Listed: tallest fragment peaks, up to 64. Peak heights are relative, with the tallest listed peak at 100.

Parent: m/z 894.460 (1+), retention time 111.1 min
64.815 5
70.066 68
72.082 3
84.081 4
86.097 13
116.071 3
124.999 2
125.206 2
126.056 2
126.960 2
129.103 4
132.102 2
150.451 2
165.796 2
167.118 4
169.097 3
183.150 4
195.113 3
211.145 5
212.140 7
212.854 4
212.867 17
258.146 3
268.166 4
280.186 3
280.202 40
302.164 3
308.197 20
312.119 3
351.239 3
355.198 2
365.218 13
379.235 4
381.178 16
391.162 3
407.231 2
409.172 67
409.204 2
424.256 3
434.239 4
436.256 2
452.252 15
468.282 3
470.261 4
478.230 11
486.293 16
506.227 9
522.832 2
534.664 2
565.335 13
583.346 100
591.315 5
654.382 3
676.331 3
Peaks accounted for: y_1+ = 132.10, y_5+ = 486.29, y_6+ = 583.35, y_7+ = 654.38, b_3+ = 312.12, b_4+ = 409.17, b_5+ = 506.23, b_7+ = 676.33, y_3-H2O+ = 258.15, y_5-H2O+ = 468.28, y_6-H2O+ = 565.34, b_4-H2O+ = 391.16, a_4+ = 381.18, a_5+ = 478.23, internal PP-CO = 167.12, internal AP = 169.10, internal PL-CO = 183.15, internal PP = 195.11, internal PL = 211.15, internal PLG = 268.17, internal PPL = 308.20, internal PLGS = 355.20, internal PPLG = 365.22, internal APPL = 379.24, internal PPLGS = 452.25, Imm-P = 70.07, Imm-L/I = 86.10
What it could be:
  [-17.0265]-QEAPPLGSL (0.99)
Modifications: cyclisation to pyroglutamate on the N-terminus
Calculated monoisotopic mass: 893.4494 Da
Share of listed intensity explained: 75%
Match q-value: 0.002
Protein match: Microtubule-associated serine/threonine-protein kinase 4 (MAST4, O15021)
Protein positions: 1594-1602
Species: Homo sapiens
Measured neutral mass: 893.453 Da

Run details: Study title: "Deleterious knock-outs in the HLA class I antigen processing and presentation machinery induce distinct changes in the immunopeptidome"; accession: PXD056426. organism=Homo sapiens. Experimental condition: strain: HAP1; material: cultured cells; extract: HLA class I immunopeptides (W6/32 immunoprecipitation). The peptides were measured without protease digestion. Tandem mass spectra were obtained on Q Exactive HF by means of HCD fragmentation.